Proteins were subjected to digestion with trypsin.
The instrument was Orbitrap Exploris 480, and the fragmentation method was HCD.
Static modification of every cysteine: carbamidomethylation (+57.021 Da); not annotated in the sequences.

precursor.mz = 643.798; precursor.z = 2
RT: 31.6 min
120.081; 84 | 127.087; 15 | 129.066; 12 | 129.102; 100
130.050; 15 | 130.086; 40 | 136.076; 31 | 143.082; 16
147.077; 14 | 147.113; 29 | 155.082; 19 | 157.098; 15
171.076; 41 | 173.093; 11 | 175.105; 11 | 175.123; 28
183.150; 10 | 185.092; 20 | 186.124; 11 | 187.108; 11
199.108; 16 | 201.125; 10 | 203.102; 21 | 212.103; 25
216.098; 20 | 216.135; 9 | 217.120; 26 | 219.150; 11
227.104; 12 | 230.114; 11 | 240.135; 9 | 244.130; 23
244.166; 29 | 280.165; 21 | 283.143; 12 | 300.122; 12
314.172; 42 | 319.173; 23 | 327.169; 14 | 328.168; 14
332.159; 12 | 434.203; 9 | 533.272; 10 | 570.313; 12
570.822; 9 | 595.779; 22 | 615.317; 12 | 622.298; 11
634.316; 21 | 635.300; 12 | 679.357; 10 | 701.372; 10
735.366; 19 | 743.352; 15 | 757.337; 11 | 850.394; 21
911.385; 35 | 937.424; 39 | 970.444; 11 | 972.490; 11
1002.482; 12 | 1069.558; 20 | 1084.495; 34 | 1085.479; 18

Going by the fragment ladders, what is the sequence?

Charge 2+ and m/z 643.798 put the neutral mass of the precursor at 1285.581 Da.

For the y series, read from the C-terminus and start from water plus a proton (19.018):
y 319.173: +300.155 = an unresolved gap
y 434.203: +115.030 = D
y 533.272: +99.069 = V
y 634.316: +101.044 = T
y 735.366: +101.050 = T
y 850.394: +115.028 = D
y 937.424: +87.030 = S
y 1084.495: +147.071 = F
Remaining mass between the last y ion and MH+: 202.09 = perhaps A + M, or T + T (order unknown)

Result: {202.09}FSDTTVD{300.155}, incomplete where a mass is shown.

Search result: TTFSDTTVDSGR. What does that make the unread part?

TT weighs 202.095, for the gap of 202.09.
SGR weighs 300.155, for the gap of 300.155.
Whole peptide: calculated 1285.579 Da, measured 1285.581.

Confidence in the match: confident
Peak labels:
* 120.081 = F immonium
* 937.424 = y9
* 1084.495 = y10
* 319.173 = y3
* 850.394 = y8
* 203.102 = b2
* 634.316 = y6
* 185.092 = b2-H2O
* 735.366 = y7
* 332.159 = b3-H2O
* 175.105 = a2
* 533.272 = y5
* 434.203 = y4